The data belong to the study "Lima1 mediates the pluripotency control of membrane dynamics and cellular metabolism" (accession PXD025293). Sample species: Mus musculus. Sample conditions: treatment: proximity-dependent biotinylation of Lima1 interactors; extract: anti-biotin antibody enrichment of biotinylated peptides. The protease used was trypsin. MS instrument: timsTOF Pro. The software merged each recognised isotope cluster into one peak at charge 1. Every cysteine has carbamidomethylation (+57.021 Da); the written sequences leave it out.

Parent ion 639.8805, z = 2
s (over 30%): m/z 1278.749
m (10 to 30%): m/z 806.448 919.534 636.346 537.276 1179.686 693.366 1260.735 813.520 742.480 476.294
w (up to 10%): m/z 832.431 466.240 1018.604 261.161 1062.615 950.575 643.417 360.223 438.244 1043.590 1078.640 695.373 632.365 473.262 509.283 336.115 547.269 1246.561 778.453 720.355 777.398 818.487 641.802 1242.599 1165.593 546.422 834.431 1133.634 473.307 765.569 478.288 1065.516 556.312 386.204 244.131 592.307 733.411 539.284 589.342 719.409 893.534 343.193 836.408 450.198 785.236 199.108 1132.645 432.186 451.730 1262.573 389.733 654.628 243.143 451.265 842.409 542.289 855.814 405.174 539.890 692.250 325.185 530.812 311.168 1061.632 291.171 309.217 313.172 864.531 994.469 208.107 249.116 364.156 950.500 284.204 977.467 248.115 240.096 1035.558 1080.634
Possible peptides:
1. VTQHAVGIIVNK - 99%
Modifications: none
Monoisotopic mass: 1277.7456 Da
Error: +0.7 ppm
Cleavages seen: 11 of 11
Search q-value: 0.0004
Organism: Mus musculus
Measured neutral mass: 1277.746 Da
Peptide ends: one end was not made by the enzyme
Fragment annotation: 243.143 -> y2-H2O, 244.131 -> y2-NH3, 311.168 -> b3-H2O, 343.193 -> y3-NH3, 360.223 -> y3, 438.244 -> a4, 451.265 -> b9-H2O 2+, 466.240 -> b4, 473.307 -> y4, 509.283 -> a5, 537.276 -> b5, 636.346 -> b6, 643.417 -> y6, 693.366 -> b7, 742.480 -> y7, 778.453 -> a8, 806.448 -> b8, 813.520 -> y8, 919.534 -> b9, 950.575 -> y9, 1018.604 -> b10, 1078.640 -> y10, 1132.645 -> b11, 1179.686 -> y11, 1278.749 -> precursor